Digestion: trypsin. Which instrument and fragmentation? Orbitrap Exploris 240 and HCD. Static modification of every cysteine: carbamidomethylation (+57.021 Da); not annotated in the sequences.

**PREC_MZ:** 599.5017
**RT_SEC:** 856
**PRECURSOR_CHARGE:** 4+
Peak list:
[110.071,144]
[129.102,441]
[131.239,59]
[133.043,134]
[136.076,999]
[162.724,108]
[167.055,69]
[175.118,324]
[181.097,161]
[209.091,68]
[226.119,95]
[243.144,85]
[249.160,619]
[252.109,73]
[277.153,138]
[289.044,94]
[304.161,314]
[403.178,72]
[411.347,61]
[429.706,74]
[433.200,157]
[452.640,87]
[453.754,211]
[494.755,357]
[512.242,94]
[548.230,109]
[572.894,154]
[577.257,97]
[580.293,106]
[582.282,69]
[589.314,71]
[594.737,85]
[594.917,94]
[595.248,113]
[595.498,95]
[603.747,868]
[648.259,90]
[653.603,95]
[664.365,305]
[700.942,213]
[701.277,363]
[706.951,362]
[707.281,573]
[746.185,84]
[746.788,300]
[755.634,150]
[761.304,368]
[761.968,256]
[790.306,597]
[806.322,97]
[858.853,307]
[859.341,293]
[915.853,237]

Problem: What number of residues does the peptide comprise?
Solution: 19 residues in total.

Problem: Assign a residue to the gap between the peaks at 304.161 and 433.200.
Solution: The interval measures 129.039 and matches glutamate (E), residue mass 129.043.

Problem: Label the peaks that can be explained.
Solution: 175.12: y1 +R, 304.16: y2 +E, 433.20: y3 +E, 548.23: y4 +D, 806.32: y6 +EE, 603.75: y9++ +ERD, 746.79: y12++ +GND, 790.31: y13++ +S, 572.89: y14+++ +H, 915.85: y15++ +N, 653.60: y16+++ +K, 706.95: y17+++ +C, 761.30: y18+++ +Y, 277.15: b2 +LY, 595.25: b10++, 594.74: y9-H2O++, 249.16: a2, 243.14: int KN, 252.11: int NH, 110.07: imm H, 133.04: imm C(cam), 136.08: imm Y, 707.28: y17+++ 13C

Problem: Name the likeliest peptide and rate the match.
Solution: LYCKNHSGNDERDEEDEER
ID confidence: very strong

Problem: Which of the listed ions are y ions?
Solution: y1, y2, y3, y4, y6, y9, y12, y13, y14, y15, y16, y17 and y18.

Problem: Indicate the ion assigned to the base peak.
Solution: m/z 136.076 corresponds to imm Y, i.e. the immonium ion of tyrosine.